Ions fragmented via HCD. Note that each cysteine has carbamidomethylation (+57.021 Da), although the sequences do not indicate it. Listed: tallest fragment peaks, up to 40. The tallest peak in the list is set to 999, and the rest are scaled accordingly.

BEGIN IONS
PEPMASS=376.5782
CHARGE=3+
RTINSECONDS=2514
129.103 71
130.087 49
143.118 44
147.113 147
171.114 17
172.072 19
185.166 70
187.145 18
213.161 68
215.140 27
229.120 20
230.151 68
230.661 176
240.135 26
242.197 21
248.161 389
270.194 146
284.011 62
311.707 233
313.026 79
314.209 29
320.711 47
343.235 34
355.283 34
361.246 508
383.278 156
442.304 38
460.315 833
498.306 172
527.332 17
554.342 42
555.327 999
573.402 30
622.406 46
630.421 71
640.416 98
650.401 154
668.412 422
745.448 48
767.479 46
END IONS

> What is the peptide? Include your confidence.
RLIDGIVLTK
Match probability: 0.99

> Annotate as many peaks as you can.
b5 555.327, y4 460.315, y3 361.246, b6 668.412, y2 248.161, y4++ 230.661, b4 498.306, b3 383.278, b6-H2O 650.401, y1 147.113, b2 270.194, a6 640.416, y1-H2O 129.103, y6 630.421, internal IV-CO 185.166, y2-H2O 230.151, internal IV 213.161, y1-NH3 130.087, y7 745.448, b7 767.479, internal GI-CO 143.118, y4-H2O 442.304, y3-H2O 343.235, a3 355.283, y5 573.402, internal VLT 314.209, internal LT 215.140, a2 242.197, internal ID 229.120, internal LT-CO 187.145, internal GI 171.114, a5 527.332

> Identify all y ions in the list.
y1, y2, y3, y4, y5, y6 and y7.